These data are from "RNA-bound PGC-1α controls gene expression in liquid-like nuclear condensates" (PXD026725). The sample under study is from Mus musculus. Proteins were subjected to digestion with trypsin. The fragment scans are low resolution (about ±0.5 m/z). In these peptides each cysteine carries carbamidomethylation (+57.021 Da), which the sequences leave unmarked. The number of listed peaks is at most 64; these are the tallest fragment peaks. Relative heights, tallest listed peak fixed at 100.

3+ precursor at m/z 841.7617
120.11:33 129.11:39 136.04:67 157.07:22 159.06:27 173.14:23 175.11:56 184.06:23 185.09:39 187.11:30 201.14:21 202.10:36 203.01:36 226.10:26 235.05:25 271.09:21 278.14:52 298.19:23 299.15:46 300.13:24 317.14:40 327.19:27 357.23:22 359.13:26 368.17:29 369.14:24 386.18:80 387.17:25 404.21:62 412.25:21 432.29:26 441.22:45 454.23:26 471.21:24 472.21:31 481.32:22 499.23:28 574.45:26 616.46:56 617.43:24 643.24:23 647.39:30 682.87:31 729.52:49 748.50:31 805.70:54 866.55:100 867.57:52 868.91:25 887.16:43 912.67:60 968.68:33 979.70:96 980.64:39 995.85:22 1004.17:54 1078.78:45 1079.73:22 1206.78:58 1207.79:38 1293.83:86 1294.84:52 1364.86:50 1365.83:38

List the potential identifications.
DSNSLAYYNMASGAVIHLALKER
Confidence in the match: 99%

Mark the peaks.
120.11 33 unassigned
129.11 39 unassigned
136.04 67 imm. Y
157.07 22 y1-H2O
159.06 27 unassigned
173.14 23 unassigned
175.11 56 y1 or a2
184.06 23 unassigned
185.09 39 b2-H2O
187.11 30 unassigned
201.14 21 unassigned
202.10 36 unassigned
203.01 36 unassigned
226.10 26 unassigned
235.05 25 unassigned
271.09 21 unassigned
278.14 52 unassigned
298.19 23 unassigned
299.15 46 b3-H2O
300.13 24 unassigned
317.14 40 b3
327.19 27 unassigned
357.23 22 unassigned
359.13 26 unassigned
368.17 29 unassigned
369.14 24 unassigned
386.18 80 b4-H2O
387.17 25 unassigned
404.21 62 b4
412.25 21 unassigned
432.29 26 y3
441.22 45 unassigned
454.23 26 unassigned
471.21 24 unassigned
472.21 31 unassigned
481.32 22 unassigned
499.23 28 b5-H2O
574.45 26 unassigned
616.46 56 y5
617.43 24 y5 M+1
643.24 23 unassigned
647.39 30 y12²⁺
682.87 31 y13²⁺
729.52 49 y6
748.50 31 y14²⁺
805.70 54 y15²⁺
866.55 100 y7
867.57 52 y7 M+1
868.91 25 unassigned
887.16 43 y16²⁺
912.67 60 unassigned
968.68 33 y17²⁺
979.70 96 y8
980.64 39 y8 M+1
995.85 22 unassigned
1004.17 54 y18²⁺
1078.78 45 y9
1079.73 22 y9 M+1
1206.78 58 y11
1207.79 38 y11 M+1
1293.83 86 y12
1294.84 52 y12 M+1
1364.86 50 y13
1365.83 38 y13 M+1

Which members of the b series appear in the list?
b3 and b4.